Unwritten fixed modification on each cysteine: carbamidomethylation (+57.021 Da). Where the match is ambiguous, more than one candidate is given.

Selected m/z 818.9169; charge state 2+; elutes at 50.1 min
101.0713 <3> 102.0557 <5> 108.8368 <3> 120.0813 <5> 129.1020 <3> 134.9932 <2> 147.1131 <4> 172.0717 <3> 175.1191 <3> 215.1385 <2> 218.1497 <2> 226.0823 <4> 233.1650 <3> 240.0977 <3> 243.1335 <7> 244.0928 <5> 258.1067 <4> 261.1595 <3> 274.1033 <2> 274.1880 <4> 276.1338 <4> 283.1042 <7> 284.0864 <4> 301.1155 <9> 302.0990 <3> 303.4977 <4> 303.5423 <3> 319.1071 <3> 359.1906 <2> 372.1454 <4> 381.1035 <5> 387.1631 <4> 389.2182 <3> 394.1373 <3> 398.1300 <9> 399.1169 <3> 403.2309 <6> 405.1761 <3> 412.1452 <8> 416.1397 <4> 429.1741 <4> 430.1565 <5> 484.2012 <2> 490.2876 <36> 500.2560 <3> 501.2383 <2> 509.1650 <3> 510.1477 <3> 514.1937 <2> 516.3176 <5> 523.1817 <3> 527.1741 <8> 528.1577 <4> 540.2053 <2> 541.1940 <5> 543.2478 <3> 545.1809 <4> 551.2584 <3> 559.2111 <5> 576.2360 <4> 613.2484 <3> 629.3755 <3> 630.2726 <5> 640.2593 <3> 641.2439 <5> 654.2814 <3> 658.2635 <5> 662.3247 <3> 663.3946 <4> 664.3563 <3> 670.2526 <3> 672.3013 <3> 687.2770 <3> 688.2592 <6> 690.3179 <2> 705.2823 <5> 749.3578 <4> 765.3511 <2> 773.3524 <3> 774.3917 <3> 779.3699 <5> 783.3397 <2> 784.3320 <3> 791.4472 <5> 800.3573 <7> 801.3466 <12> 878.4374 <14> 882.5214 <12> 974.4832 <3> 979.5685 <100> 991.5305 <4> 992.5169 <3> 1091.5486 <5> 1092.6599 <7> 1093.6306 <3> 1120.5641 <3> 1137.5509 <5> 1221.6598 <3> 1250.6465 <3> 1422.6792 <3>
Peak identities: y1+ at 175.1191, y2+ at 274.1880, y5+ at 629.3755, y8+ at 882.5214, y9+ at 979.5685, y9++ at 490.2876, y10+ at 1092.6599, b2+ at 244.0928, b3+ at 301.1155, b4+ at 416.1397, b5+ at 545.1809, b6+ at 658.2635, b2-H2O+ at 226.0823, b3-H2O+ at 283.1042, b3-NH3+ at 284.0864, b4-H2O+ at 398.1300, b4-NH3+ at 399.1169, b5-H2O+ at 527.1741, b5-NH3+ at 528.1577, b6-H2O+ at 640.2593, b6-NH3+ at 641.2439, a1+ at 102.0557, a6+ at 630.2726, int NG at 172.0717, int EL-CO at 215.1385, int EL at 243.1335, int GDE at 302.0990, imm(Q) at 101.0713
Proposed sequence: ENGDELPPGVNQLVR, 0.99
Elemental formula: C69H113N21O25 | Calculated monoisotopic mass: 1635.8216 Da | Error: -1.5 ppm | Bonds covered: 9 of 14 | Measured neutral mass: 1635.819 Da

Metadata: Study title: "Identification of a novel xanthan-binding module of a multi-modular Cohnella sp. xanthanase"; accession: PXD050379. Sample: Cohnella sp. Recorded for this sample: strain: 56 VKM B-36720; genome: JAZDQE000000000; material: culture supernatant (secretome); extract: in-gel tryptic digest. Digested with trypsin. Spectra were acquired by HCD fragmentation; the instrument was Q Exactive HF.